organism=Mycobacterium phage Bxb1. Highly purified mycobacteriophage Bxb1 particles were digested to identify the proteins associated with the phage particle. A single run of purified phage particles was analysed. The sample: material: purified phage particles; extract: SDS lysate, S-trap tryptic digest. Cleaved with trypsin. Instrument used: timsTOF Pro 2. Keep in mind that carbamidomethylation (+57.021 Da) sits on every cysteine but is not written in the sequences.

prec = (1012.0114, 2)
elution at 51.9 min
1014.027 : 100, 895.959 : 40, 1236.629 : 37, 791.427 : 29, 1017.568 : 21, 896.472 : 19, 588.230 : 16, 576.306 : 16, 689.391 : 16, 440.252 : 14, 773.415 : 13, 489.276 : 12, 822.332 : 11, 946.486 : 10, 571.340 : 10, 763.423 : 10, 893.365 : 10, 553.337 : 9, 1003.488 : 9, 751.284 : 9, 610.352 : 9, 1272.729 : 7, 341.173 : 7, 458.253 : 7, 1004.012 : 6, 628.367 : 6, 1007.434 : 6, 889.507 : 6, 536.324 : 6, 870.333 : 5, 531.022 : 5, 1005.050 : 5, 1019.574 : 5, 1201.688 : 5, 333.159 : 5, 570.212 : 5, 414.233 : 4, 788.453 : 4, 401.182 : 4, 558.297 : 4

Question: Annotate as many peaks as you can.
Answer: 489.28 -> y5 | 576.31 -> y6 | 689.39 -> y7 | 788.45 -> y8 | 889.51 -> y9 | 1017.57 -> y10 | 1201.69 -> y12 | 1272.73 -> y13 | 895.96 -> y17 2+ | 946.49 -> y18 2+ | 588.23 -> b5 | 751.28 -> b6 | 822.33 -> b7 | 893.37 -> b8 | 558.30 -> y6-H2O | 570.21 -> b5-H2O | 1003.49 -> precursor-NH3 2+ | 414.23 -> int. ALQT

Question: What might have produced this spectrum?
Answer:
#1 MTPEEYAALQTVISAATAR (prob. 99%)

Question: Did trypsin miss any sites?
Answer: The peptide contains none.

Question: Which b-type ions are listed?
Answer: b5, b6, b7 and b8.